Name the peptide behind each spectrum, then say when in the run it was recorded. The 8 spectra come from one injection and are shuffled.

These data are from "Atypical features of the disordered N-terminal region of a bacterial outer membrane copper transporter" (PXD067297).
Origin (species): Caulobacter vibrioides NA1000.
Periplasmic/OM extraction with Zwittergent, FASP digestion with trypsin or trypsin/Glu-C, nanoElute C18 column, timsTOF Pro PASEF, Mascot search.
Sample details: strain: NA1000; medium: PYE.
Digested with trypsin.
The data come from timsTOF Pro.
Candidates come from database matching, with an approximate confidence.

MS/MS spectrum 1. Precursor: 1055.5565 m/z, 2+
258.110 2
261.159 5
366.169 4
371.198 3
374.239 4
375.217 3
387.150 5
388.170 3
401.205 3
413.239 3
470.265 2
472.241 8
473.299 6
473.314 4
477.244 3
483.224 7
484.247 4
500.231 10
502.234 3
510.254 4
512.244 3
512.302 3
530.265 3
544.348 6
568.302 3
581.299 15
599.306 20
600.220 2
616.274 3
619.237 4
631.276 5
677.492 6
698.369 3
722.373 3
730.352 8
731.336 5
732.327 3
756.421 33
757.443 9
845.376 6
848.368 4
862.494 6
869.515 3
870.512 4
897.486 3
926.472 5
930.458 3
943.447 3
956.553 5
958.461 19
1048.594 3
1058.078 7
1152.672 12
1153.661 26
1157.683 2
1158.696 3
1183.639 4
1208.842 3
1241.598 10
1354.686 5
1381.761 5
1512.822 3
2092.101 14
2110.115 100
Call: EGEALVMDLPVSIPDAVLGGK - 98%
Fragment matches:
258.110 2 internal-GEA
261.159 5 y3+
366.169 4 n/a
371.198 3 internal-GEAL
374.239 4 y4+
375.217 3 n/a
387.150 5 b4+
388.170 3 n/a
401.205 3 n/a
413.239 3 internal-EALV
470.265 2 y10-NH3++
472.241 8 a5+
473.299 6 n/a
473.314 4 y5+
477.244 3 n/a
483.224 7 n/a
484.247 4 n/a
500.231 10 b5+
502.234 3 n/a
510.254 4 n/a
512.244 3 n/a
512.302 3 n/a
530.265 3 n/a
544.348 6 y6+
568.302 3 n/a
581.299 15 b6-H2O+
599.306 20 b6+
600.220 2 n/a
616.274 3 n/a
619.237 4 n/a
631.276 5 n/a
677.492 6 n/a
698.369 3 n/a
722.373 3 n/a
730.352 8 b7+
731.336 5 n/a
732.327 3 n/a
756.421 33 y8+
757.443 9 n/a
845.376 6 b8+
848.368 4 n/a
862.494 6 y17++
869.515 3 y9+
870.512 4 n/a
897.486 3 n/a
926.472 5 n/a
930.458 3 n/a
943.447 3 n/a
956.553 5 y10+
958.461 19 b9+
1048.594 3 n/a
1058.078 7 n/a
1152.672 12 y12+
1153.661 26 n/a
1157.683 2 n/a
1158.696 3 n/a
1183.639 4 n/a
1208.842 3 n/a
1241.598 10 b12+
1354.686 5 b13+
1381.761 5 n/a
1512.822 3 n/a
2092.101 14 n/a
2110.115 100 p+
tR = 60.0 min

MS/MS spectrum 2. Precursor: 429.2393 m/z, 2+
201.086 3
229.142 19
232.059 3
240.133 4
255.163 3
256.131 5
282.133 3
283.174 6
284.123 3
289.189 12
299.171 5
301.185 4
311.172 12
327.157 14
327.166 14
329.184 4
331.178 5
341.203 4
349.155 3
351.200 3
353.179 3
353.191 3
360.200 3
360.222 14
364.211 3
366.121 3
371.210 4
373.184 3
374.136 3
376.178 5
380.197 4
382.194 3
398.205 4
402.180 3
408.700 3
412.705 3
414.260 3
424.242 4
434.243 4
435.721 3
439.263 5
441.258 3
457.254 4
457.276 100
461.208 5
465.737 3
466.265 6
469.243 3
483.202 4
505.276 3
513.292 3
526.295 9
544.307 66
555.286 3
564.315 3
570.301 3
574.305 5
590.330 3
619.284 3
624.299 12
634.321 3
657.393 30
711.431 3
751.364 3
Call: EALSPAAAK - 99%
Fragment matches:
201.086 3 b2+
229.142 19 y5++
232.059 3 n/a
240.133 4 internal-PAA
255.163 3 n/a
256.131 5 internal-SPA
282.133 3 n/a
283.174 6 n/a
284.123 3 n/a
289.189 12 y3+
299.171 5 n/a
301.185 4 n/a
311.172 12 internal-PAAA
327.157 14 n/a
327.166 14 internal-SPAA
329.184 4 n/a
331.178 5 n/a
341.203 4 n/a
349.155 3 n/a
351.200 3 n/a
353.179 3 n/a
353.191 3 n/a
360.200 3 n/a
360.222 14 y4+
364.211 3 n/a
366.121 3 n/a
371.210 4 n/a
373.184 3 n/a
374.136 3 n/a
376.178 5 n/a
380.197 4 n/a
382.194 3 n/a
398.205 4 n/a
402.180 3 n/a
408.700 3 n/a
412.705 3 n/a
414.260 3 n/a
424.242 4 n/a
434.243 4 n/a
435.721 3 n/a
439.263 5 n/a
441.258 3 n/a
457.254 4 n/a
457.276 100 y5+
461.208 5 n/a
465.737 3 n/a
466.265 6 n/a
469.243 3 n/a
483.202 4 n/a
505.276 3 n/a
513.292 3 n/a
526.295 9 y6-H2O+
544.307 66 y6+
555.286 3 n/a
564.315 3 n/a
570.301 3 n/a
574.305 5 n/a
590.330 3 n/a
619.284 3 n/a
624.299 12 n/a
634.321 3 n/a
657.393 30 y7+
711.431 3 n/a
751.364 3 n/a
tR = 14.1 min

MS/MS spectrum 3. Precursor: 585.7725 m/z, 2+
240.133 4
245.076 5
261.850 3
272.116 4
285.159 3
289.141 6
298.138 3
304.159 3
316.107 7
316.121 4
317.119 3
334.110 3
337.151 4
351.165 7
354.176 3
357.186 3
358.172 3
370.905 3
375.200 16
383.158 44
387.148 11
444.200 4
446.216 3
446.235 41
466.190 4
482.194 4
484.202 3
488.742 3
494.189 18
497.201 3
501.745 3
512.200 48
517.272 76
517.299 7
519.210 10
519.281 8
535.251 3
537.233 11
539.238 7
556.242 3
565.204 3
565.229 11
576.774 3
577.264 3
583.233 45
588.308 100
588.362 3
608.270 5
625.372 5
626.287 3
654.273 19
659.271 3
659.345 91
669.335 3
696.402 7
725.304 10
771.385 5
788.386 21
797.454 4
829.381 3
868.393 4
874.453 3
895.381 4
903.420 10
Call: [Gln->pyro-Glu]-QGVDEAAAAAER - 99%
Fragment matches:
240.133 4 a3+
245.076 5 internal-DE
261.850 3 n/a
272.116 4 n/a
285.159 3 n/a
289.141 6 n/a
298.138 3 n/a
304.159 3 y2+
316.107 7 n/a
316.121 4 n/a
317.119 3 n/a
334.110 3 n/a
337.151 4 n/a
351.165 7 n/a
354.176 3 n/a
357.186 3 y3-H2O+
358.172 3 y3-NH3+
370.905 3 n/a
375.200 16 y3+
383.158 44 b4+
387.148 11 internal-DEAA
444.200 4 n/a
446.216 3 n/a
446.235 41 y4+
466.190 4 n/a
482.194 4 n/a
484.202 3 a5+
488.742 3 n/a
494.189 18 b5-H2O+
497.201 3 n/a
501.745 3 y10++
512.200 48 b5+
517.272 76 y5+
517.299 7 n/a
519.210 10 n/a
519.281 8 n/a
535.251 3 n/a
537.233 11 n/a
539.238 7 n/a
556.242 3 n/a
565.204 3 n/a
565.229 11 b6-H2O+
576.774 3 p-H2O++
577.264 3 p-NH3++
583.233 45 b6+
588.308 100 y6+
588.362 3 n/a
608.270 5 n/a
625.372 5 n/a
626.287 3 n/a
654.273 19 b7+
659.271 3 n/a
659.345 91 y7+
669.335 3 n/a
696.402 7 n/a
725.304 10 b8+
771.385 5 n/a
788.386 21 y8+
797.454 4 n/a
829.381 3 n/a
868.393 4 n/a
874.453 3 n/a
895.381 4 n/a
903.420 10 y9+
tR = 22.8 min

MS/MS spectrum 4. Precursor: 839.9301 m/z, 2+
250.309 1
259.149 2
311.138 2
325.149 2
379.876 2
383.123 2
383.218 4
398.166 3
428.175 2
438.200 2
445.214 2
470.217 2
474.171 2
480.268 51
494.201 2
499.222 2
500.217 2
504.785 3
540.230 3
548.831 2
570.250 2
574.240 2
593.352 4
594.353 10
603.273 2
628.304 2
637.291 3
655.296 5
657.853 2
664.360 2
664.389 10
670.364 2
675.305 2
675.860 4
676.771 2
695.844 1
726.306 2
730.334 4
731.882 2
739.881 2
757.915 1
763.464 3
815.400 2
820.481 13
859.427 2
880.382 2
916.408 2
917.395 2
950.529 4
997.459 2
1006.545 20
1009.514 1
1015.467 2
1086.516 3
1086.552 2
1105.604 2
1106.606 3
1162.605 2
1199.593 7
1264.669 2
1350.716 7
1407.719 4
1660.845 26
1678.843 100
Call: EAAGSTGVGEGVAIPHAR - 99%
Fragment matches:
250.309 1 n/a
259.149 2 n/a
311.138 2 b4-H2O+
325.149 2 n/a
379.876 2 n/a
383.123 2 n/a
383.218 4 y3+
398.166 3 b5-H2O+
428.175 2 n/a
438.200 2 n/a
445.214 2 n/a
470.217 2 n/a
474.171 2 n/a
480.268 51 y4+
494.201 2 n/a
499.222 2 b6-H2O+
500.217 2 n/a
504.785 3 n/a
540.230 3 n/a
548.831 2 n/a
570.250 2 n/a
574.240 2 b7+
593.352 4 y5+
594.353 10 n/a
603.273 2 n/a
628.304 2 n/a
637.291 3 n/a
655.296 5 b8-H2O+
657.853 2 n/a
664.360 2 n/a
664.389 10 y6+
670.364 2 n/a
675.305 2 n/a
675.860 4 y14++
676.771 2 n/a
695.844 1 y15-NH3++
726.306 2 n/a
730.334 4 b9+
731.882 2 n/a
739.881 2 y16++
757.915 1 n/a
763.464 3 y7+
815.400 2 n/a
820.481 13 y8+
859.427 2 n/a
880.382 2 n/a
916.408 2 b11+
917.395 2 n/a
950.529 4 n/a
997.459 2 b12-H2O+
1006.545 20 y10+
1009.514 1 n/a
1015.467 2 b12+
1086.516 3 b13+
1086.552 2 n/a
1105.604 2 y11+
1106.606 3 y11+ 13C
1162.605 2 n/a
1199.593 7 b14+
1264.669 2 n/a
1350.716 7 y14+
1407.719 4 y15+
1660.845 26 n/a
1678.843 100 p+
tR = 24.2 min

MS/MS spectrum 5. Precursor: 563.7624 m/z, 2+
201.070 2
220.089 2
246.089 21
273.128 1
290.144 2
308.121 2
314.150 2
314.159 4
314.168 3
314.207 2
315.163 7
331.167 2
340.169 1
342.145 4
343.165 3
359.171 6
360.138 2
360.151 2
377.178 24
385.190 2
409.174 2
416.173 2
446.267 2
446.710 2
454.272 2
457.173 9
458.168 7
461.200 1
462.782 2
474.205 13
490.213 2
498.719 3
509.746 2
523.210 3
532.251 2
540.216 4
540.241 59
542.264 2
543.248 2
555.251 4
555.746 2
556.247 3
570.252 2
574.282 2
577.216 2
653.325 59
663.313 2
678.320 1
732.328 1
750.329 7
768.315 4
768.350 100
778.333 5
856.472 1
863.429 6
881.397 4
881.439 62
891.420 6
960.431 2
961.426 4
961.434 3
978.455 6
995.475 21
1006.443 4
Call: MNIDLYSDR - 99%
Fragment matches:
201.070 2 n/a
220.089 2 n/a
246.089 21 b2+
273.128 1 n/a
290.144 2 y2+
308.121 2 n/a
314.150 2 n/a
314.159 4 n/a
314.168 3 n/a
314.207 2 n/a
315.163 7 n/a
331.167 2 n/a
340.169 1 n/a
342.145 4 b3-NH3+
343.165 3 n/a
359.171 6 b3+
360.138 2 n/a
360.151 2 y3-NH3+
377.178 24 y3+
385.190 2 n/a
409.174 2 n/a
416.173 2 n/a
446.267 2 n/a
446.710 2 n/a
454.272 2 n/a
457.173 9 b4-NH3+
458.168 7 n/a
461.200 1 n/a
462.782 2 n/a
474.205 13 b4+
490.213 2 n/a
498.719 3 n/a
509.746 2 n/a
523.210 3 y4-NH3+
532.251 2 n/a
540.216 4 n/a
540.241 59 y4+
542.264 2 n/a
543.248 2 n/a
555.251 4 p-NH3++
555.746 2 n/a
556.247 3 n/a
570.252 2 b5-NH3+
574.282 2 n/a
577.216 2 n/a
653.325 59 y5+
663.313 2 n/a
678.320 1 n/a
732.328 1 b6-H2O+
750.329 7 y6-H2O+
768.315 4 n/a
768.350 100 y6+
778.333 5 n/a
856.472 1 n/a
863.429 6 y7-H2O+
881.397 4 n/a
881.439 62 y7+
891.420 6 n/a
960.431 2 n/a
961.426 4 n/a
961.434 3 n/a
978.455 6 y8-NH3+
995.475 21 y8+
1006.443 4 n/a
tR = 31.5 min

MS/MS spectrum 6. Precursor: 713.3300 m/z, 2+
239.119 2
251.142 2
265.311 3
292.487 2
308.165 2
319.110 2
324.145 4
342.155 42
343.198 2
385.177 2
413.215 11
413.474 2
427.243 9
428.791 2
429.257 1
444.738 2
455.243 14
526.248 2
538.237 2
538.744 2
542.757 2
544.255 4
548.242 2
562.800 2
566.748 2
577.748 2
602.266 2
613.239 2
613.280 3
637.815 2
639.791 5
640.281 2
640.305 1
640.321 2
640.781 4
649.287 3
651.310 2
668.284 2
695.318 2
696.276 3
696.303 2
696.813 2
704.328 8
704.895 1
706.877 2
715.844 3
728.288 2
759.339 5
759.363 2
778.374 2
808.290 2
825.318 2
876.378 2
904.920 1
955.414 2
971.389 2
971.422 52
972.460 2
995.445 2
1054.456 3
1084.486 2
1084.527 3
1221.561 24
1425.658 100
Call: FGHLPDQSMHEK - 99%
Fragment matches:
239.119 2 n/a
251.142 2 n/a
265.311 3 n/a
292.487 2 n/a
308.165 2 n/a
319.110 2 n/a
324.145 4 b3-H2O+
342.155 42 b3+
343.198 2 n/a
385.177 2 n/a
413.215 11 y3+
413.474 2 n/a
427.243 9 a4+
428.791 2 n/a
429.257 1 n/a
444.738 2 n/a
455.243 14 b4+
526.248 2 y4-H2O+
538.237 2 n/a
538.744 2 n/a
542.757 2 y9++
544.255 4 y4+
548.242 2 n/a
562.800 2 n/a
566.748 2 b10-H2O++
577.748 2 n/a
602.266 2 n/a
613.239 2 n/a
613.280 3 y5-H2O+
637.815 2 n/a
639.791 5 y11++
640.281 2 b11++
640.305 1 n/a
640.321 2 n/a
640.781 4 n/a
649.287 3 n/a
651.310 2 n/a
668.284 2 n/a
695.318 2 n/a
696.276 3 internal-PDQSMH
696.303 2 n/a
696.813 2 n/a
704.328 8 p-H2O++
704.895 1 n/a
706.877 2 n/a
715.844 3 n/a
728.288 2 n/a
759.339 5 y6+
759.363 2 n/a
778.374 2 n/a
808.290 2 n/a
825.318 2 n/a
876.378 2 n/a
904.920 1 n/a
955.414 2 n/a
971.389 2 n/a
971.422 52 y8+
972.460 2 n/a
995.445 2 b9-H2O+
1054.456 3 n/a
1084.486 2 n/a
1084.527 3 y9+
1221.561 24 y10+
1425.658 100 p+
tR = 17.4 min

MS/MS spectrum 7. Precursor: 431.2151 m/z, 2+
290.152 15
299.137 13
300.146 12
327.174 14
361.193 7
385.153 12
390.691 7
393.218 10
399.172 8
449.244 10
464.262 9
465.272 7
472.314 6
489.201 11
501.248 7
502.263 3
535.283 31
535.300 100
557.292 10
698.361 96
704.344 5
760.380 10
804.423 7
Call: YYAAFAR - 99%
Fragment matches:
290.152 15 internal-AAF
299.137 13 a2+
300.146 12 n/a
327.174 14 n/a
361.193 7 n/a
385.153 12 n/a
390.691 7 n/a
393.218 10 y3+
399.172 8 n/a
449.244 10 n/a
464.262 9 y4+
465.272 7 n/a
472.314 6 n/a
489.201 11 n/a
501.248 7 n/a
502.263 3 n/a
535.283 31 n/a
535.300 100 y5+
557.292 10 n/a
698.361 96 y6+
704.344 5 n/a
760.380 10 n/a
804.423 7 n/a
tR = 23.5 min

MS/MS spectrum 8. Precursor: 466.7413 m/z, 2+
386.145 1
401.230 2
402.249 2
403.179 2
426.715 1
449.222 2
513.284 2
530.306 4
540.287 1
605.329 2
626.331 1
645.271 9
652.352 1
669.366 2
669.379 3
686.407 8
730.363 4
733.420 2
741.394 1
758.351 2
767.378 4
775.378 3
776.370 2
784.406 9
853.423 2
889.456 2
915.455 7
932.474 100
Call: MDRQNIR - 99%
Fragment matches:
386.145 1 b3-NH3+
401.230 2 n/a
402.249 2 y3+
403.179 2 b3+
426.715 1 n/a
449.222 2 n/a
513.284 2 y4-NH3+
530.306 4 y4+
540.287 1 n/a
605.329 2 n/a
626.331 1 n/a
645.271 9 b5+
652.352 1 n/a
669.366 2 n/a
669.379 3 y5-NH3+
686.407 8 y5+
730.363 4 a6+
733.420 2 n/a
741.394 1 n/a
758.351 2 b6+
767.378 4 n/a
775.378 3 n/a
776.370 2 n/a
784.406 9 y6-NH3+
853.423 2 n/a
889.456 2 n/a
915.455 7 n/a
932.474 100 p+
tR = 8.8 min